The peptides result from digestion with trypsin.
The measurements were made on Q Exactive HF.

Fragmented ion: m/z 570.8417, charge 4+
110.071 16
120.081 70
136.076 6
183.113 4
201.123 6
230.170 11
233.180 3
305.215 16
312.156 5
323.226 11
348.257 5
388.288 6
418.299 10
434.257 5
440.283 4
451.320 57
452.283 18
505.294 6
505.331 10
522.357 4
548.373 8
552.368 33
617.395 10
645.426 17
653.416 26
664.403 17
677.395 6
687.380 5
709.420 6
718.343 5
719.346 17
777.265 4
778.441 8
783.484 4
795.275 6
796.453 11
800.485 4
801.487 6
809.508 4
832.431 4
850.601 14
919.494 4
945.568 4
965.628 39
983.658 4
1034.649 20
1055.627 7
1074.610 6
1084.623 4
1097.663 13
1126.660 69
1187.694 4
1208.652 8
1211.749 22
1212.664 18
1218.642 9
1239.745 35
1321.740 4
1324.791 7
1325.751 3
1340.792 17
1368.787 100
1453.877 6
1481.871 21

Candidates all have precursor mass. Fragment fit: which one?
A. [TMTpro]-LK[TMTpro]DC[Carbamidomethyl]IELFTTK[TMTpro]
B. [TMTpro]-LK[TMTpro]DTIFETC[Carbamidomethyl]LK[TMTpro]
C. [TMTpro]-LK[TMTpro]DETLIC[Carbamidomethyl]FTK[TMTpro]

Result: A, [TMTpro]-LK[TMTpro]DC[Carbamidomethyl]IELFTTK[TMTpro]. The number of matched b and y ions is 7 for A, 4 for B and 5 for C.

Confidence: 99%
Ion assignments: 120.081 is imm F; 451.320 is y1; 965.628 is b3; 552.368 is y2; 653.416 is y3; 305.215 is whole tag; 850.601 is b2; 418.299 is b1; 800.485 is y4